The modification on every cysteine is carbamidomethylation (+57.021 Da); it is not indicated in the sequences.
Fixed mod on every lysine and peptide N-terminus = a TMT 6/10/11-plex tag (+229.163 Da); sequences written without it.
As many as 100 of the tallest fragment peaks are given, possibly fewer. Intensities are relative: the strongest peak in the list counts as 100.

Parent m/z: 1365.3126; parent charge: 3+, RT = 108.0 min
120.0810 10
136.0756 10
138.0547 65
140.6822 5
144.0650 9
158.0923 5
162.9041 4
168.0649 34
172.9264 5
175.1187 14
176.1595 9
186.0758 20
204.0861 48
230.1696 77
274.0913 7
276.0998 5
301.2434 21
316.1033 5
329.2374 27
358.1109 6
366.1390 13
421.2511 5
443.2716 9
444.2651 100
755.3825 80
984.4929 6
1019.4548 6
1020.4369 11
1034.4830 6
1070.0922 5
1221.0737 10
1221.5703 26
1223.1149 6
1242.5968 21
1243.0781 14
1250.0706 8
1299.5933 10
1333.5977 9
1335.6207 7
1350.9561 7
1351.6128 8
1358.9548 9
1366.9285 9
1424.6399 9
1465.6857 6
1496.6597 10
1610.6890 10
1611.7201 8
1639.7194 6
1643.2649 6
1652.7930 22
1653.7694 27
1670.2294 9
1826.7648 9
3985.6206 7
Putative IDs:
1) VN(+0.98)GECTEFSAVADKTEEDGVYSVNYDGYNVFR	fairly high
Modifications: deamidation on N2
Precursor error: +5.3 ppm
Explained intensity: 57%
Cleavages seen: 13 of 31
Species: Equus caballus
Precursor neutral mass: 4092.916 Da
Order not fixed by the main ion series: G3-E7, F8-V11, A12-D13, T15-D18, S22-D26, G27-N29, V30-F31
Identified fragments: 120.0810 = F immonium | 136.0756 = Y immonium | 158.0923 = y1-NH3+ | 175.1187 = y1+ | 230.1696 = intact tag | 301.2434 = a1+ | 329.2374 = b1+ | 421.2511 = y3+ | 444.2651 = b2+ | 755.3825 = y6+ | 984.4929 = b14++ | 1020.4369 = b7+ | 1221.5703 = b18++ | 1242.5968 = y19++ | 1250.0706 = b19++ | 1299.5933 = b20++ | 1333.5977 = y11+ | 1335.6207 = y21++ | 1424.6399 = b11+ | 1465.6857 = b23-NH3++ | 1496.6597 = y12+ | 1610.6890 = b13+ | 1652.7930 = y14+ | 1670.2294 = b26++

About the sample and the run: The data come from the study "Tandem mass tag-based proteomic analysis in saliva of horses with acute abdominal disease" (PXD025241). Source species: Equus caballus. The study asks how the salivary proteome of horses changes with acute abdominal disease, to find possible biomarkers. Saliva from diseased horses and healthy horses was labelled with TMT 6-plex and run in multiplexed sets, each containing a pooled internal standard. Experimental condition: material: saliva; mixed conditions: acute abdominal disease and healthy horses with pooled internal standard. The sample was digested using trypsin. The instrument was Q Exactive Plus.